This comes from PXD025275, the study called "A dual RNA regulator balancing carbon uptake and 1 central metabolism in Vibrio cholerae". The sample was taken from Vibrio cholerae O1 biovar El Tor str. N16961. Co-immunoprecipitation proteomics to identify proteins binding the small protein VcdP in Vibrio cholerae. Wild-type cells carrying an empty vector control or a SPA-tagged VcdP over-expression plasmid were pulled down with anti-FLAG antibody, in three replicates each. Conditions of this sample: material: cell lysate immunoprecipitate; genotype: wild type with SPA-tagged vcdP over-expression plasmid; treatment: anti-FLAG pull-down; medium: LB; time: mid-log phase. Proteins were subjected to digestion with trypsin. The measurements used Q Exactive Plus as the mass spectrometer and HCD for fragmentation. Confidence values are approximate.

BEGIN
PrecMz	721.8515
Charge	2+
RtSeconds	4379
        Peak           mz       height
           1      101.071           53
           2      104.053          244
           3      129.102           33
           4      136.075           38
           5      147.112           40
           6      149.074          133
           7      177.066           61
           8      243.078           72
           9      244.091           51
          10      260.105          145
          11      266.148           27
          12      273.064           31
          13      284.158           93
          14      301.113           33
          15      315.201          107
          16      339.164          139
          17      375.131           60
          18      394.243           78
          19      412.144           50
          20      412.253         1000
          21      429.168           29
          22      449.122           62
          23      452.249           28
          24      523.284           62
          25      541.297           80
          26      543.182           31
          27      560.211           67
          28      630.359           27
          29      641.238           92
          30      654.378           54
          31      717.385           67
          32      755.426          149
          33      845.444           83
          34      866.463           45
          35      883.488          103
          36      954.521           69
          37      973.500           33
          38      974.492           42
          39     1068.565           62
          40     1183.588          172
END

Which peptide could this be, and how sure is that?
MQDNAQTLEPPAK
Assignment confidence: 99%

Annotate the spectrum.
immonium Q (101.07); immonium M (104.05); y1-H2O (129.10); y1 (147.11); b2-NH3 (243.08); internal QD (244.09); b2 (260.11); internal PPA (266.15); internal DNA (301.11); y3 (315.20); b3 (375.13); y4-H2O (394.24); y4 (412.25); internal QDNA (429.17); y5-H2O (523.28); y5 (541.30); b5-NH3 (543.18); b5 (560.21); y6 (654.38); y7 (755.43); y8-NH3 (866.46); y8 (883.49); y9 (954.52); y10 (1068.57); y11 (1183.59)

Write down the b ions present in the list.
b2, b3 and b5.

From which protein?
Nucleoside transporter/FeoB GTPase Gate domain-containing protein (VC_A0076, Q9KN89), residues 1 to 13.